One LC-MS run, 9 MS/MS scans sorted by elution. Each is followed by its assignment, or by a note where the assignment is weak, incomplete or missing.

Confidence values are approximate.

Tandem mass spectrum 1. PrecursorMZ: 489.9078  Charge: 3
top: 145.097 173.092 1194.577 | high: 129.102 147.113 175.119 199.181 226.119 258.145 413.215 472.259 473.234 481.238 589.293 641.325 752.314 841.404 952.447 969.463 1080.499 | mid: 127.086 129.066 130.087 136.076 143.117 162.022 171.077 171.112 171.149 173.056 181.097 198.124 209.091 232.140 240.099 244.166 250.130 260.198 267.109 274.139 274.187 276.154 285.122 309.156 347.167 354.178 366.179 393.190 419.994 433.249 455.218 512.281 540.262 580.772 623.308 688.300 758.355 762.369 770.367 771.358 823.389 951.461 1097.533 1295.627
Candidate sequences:
1) TATPQQAQ[+0.9840]EVHEK 0.99
Ion assignments: 145.097: a(2) | 173.092: b(2) | 1194.577: y(10) | 129.102: y(1)-H2O | 841.404: y(7) | 226.119: int(PQ) | 969.463: y(8) | 413.215: y(3) | 641.325: y(5) | 147.113: y(1) | 1080.499: y(9)-NH3 | 952.447: y(8)-NH3 | 481.238: b(5)-H2O | 258.145: y(2)-H2O | 1295.627: y(11) | 512.281: y(4) | 770.367: y(6) | 276.154: y(2) | 540.262: y(9)-H2O++ | 130.087: y(1)-NH3 | 274.139: b(3) | 267.109: int(HE) | 198.124: int(PQ-CO) | 1097.533: y(9) | 354.178: int(PQQ) | 366.179: int(EVH) | 951.461: y(8)-H2O | 623.308: y(5)-H2O | 823.389: y(7)-H2O

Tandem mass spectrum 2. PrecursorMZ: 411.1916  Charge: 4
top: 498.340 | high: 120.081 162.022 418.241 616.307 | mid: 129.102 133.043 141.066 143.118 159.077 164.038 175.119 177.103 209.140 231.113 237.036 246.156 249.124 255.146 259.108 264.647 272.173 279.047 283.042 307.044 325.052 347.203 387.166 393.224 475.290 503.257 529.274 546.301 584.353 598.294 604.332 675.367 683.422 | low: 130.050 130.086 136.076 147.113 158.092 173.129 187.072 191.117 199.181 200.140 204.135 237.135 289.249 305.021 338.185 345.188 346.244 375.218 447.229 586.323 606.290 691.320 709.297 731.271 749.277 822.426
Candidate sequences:
1) ADDKETC[+57.0215]FAEEGK[+14.0157]K 0.70
Ion assignments: 120.081: Imm-F | 129.102: y(1)-H2O | 675.367: y(6) | 604.332: y(5) | 133.043: Imm-C(cam) | 475.290: y(4) | 159.077: a(2) | 586.323: y(5)-H2O | 130.086: y(1)-NH3 | 147.113: y(1) | 822.426: y(7) | 187.072: b(2) | 346.244: y(3) | 338.185: y(6)++

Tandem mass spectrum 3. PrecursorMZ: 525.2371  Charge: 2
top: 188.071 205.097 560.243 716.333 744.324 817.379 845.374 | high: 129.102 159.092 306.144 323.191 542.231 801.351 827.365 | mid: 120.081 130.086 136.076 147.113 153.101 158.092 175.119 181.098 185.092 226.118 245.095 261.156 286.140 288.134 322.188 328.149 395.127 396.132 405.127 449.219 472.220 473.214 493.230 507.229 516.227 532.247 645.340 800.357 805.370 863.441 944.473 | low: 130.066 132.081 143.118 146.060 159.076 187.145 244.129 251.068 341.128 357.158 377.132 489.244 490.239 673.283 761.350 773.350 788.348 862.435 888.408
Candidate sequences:
1) PM[+15.9949]C[+57.0215]PVGMNK 0.40
2) P[+15.9949]MC[+57.0215]PVGMNK 0.15
Ion assignments under the best match: 129.102: y(1)-H2O | 245.095: b(2) | 645.340: y(6) | 147.113: y(1) | 516.227: precursor-H2O++ | 130.086: y(1)-NH3 | 805.370: y(7) | 493.230: precursor-CH4SO++ | 449.219: y(4) | 261.156: y(2) | 405.127: b(3) | 181.098: b(2)-CH4SO | 244.129: y(2)-NH3 | 341.128: b(3)-CH4SO | 888.408: y(8)-CH4SO | 788.348: y(7)-NH3 | 377.132: a(3)

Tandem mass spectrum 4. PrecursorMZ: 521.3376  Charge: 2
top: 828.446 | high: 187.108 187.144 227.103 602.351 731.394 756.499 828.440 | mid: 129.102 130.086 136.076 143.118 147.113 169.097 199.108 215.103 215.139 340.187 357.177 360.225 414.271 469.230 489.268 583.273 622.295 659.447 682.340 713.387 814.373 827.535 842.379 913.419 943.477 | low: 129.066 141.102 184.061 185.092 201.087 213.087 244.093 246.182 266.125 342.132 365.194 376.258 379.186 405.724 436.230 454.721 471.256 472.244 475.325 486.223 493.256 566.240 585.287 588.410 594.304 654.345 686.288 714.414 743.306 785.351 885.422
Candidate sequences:
1) TIAPALVSK[+14.0157]K 0.90
Ion assignments: 756.499: y(7) | 187.144: a(2) | 215.139: b(2) | 827.535: y(8) | 147.113: y(1) | 129.102: y(1)-H2O | 130.086: y(1)-NH3 | 414.271: y(8)++ | 659.447: y(6) | 588.410: y(5) | 475.325: y(4) | 376.258: y(3)

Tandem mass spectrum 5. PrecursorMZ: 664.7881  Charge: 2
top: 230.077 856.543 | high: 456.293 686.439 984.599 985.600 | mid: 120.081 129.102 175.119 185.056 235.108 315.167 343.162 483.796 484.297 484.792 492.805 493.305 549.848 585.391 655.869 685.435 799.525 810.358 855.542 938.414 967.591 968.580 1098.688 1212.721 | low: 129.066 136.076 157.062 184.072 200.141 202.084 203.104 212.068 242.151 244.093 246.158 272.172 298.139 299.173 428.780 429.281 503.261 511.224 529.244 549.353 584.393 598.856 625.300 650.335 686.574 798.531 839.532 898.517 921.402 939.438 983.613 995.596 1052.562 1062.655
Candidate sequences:
1) GADFQC[+57.0215]FQQ[+0.9840]AR 0.45
2) GADFQC[+57.0215]FQ[+0.9840]QAR 0.40
Ion assignments under the best match: 175.119: y(1) | 810.358: y(6) | 120.081: Imm-F | 938.414: y(7) | 244.093: b(3) | 921.402: y(7)-NH3 | 650.335: y(5) | 129.066: b(2) | 246.158: y(2) | 503.261: y(4)

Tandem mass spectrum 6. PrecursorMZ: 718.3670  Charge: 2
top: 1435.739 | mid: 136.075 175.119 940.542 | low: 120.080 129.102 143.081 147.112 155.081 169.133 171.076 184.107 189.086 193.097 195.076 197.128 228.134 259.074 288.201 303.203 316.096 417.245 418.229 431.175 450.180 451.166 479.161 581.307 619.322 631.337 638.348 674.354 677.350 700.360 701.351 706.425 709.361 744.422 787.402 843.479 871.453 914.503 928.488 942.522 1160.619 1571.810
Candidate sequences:
1) QM[+15.9949]GYPVLNVN[+0.9840]GVK 0.85
2) QM[+15.9949]GYPVLN[+0.9840]VNGVK 0.10
Ion assignments under the best match: 940.542: y(9) | 136.075: Imm-Y | 316.096: b(3)-NH3 | 744.422: y(7) | 129.102: y(1)-H2O | 259.074: b(2)-NH3 | 709.361: precursor-H2O++ | 147.112: y(1) | 418.229: y(4) | 303.203: y(3) | 638.348: int(PVLNVN[+0.9840]) | 479.161: b(4)-NH3 | 843.479: y(8) | 1160.619: y(11) | 631.337: y(6)

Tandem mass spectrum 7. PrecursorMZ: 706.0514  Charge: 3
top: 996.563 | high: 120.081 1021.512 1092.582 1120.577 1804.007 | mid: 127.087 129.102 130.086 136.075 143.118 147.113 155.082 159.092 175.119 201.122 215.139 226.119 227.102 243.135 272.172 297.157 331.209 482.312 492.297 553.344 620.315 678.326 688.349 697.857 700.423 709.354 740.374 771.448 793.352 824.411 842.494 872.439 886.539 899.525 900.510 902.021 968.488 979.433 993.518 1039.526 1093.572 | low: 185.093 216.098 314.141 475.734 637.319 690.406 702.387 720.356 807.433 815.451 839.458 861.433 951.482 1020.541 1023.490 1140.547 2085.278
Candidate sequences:
1) SPQ[+0.9840]PARPGSAAVPGAAFAPIPR 0.90
Ion assignments: 996.563: y(10) | 1021.512: b(11) | 1120.577: b(12) | 1092.582: a(12) | 120.081: Imm-F | 700.423: y(6) | 226.119: int(PGA) | 620.315: b(6)-H2O | 899.525: y(9) | 155.082: int(PG) | 553.344: y(5) | 482.312: y(4) | 175.119: y(1) | 771.448: y(7) | 272.172: y(2) | 902.021: y(19)++ | 227.102: int(PQ[+0.9840]) | 842.494: y(8) | 993.518: a(11) | 127.087: int(PG-CO) | 297.157: int(PGAA) | 185.093: b(2) | 216.098: int(GSA) | 861.433: b(9)-H2O | 475.734: b(10)++

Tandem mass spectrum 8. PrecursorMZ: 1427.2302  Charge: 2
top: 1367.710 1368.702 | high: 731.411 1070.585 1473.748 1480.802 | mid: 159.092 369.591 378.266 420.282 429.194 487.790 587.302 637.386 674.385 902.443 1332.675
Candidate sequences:
1) TDSGLILEWEEVIPEAPLEGPLGPYK with an M+1 precursor 0.60
Ion assignments: 1368.702: y(13) isotope | 1367.710: y(13) | 1070.585: y(10) | 731.411: y(7) | 1480.802: y(14) | 587.302: b(6) | 674.385: y(6) | 159.092: Imm-W

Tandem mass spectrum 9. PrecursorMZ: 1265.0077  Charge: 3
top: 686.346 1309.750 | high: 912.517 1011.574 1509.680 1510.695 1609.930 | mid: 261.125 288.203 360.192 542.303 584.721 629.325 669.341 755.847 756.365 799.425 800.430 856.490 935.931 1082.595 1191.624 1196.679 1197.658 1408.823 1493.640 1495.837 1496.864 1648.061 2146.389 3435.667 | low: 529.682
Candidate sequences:
1) FSIVM[+15.9949]NELSGSDNVPYVVTLLSVINAVILGPEDLR with an M+3 precursor 0.85
Ion assignments: 686.346: y(6) | 1309.750: y(12) | 1510.695: b(14) isotope | 912.517: y(8) | 1509.680: b(14) | 1011.574: y(9) | 288.203: y(2) | 360.192: int(IVM[+15.9949]) | 1196.679: y(11) | 629.325: y(5) | 800.430: y(7) isotope | 799.425: y(7) | 1408.823: y(13) | 261.125: int(PY) | 1495.837: y(14)

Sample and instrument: Sample: Homo sapiens. Conditions of this sample: material: laser-microdissected glomeruli (FFPE kidney biopsy). Digestion of the proteins employed trypsin.